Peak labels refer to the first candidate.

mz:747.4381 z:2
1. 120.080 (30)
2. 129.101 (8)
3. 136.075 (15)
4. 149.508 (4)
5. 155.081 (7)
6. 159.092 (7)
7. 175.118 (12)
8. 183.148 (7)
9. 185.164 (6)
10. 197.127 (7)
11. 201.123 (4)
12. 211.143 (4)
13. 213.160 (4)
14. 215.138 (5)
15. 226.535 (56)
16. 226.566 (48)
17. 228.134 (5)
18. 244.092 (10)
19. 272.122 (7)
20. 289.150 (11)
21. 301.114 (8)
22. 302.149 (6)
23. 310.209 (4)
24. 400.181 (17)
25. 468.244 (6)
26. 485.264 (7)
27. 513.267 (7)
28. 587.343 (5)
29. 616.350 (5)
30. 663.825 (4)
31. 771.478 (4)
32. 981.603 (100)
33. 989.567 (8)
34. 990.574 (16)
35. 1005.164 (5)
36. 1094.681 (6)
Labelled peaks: 129.101 [a2]; 175.118 [y1]; 272.122 [b3]; 301.114 [GDQ internal]; 400.181 [b4]; 513.267 [b5]; 587.343 [y5]; 771.478 [y7]; 981.603 [y9]; 1094.681 [y10]
Possible sequences:
#1 VGDQIPIIAGLLER, highly likely, 90%
Elemental formula: C67H116N18O20; Precursor mass error: +0.2 ppm; Bonds covered: 6 of 13; Measured neutral mass: 1492.862 Da; Stretches of unproven order: V1-D3, P6-I7, I8-A9, G10-E13

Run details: Conditions of this sample: material: tomb wall material. The sample was digested using trypsin. The fragmentation method was HCD, and the measurements were made on Orbitrap Exploris 480.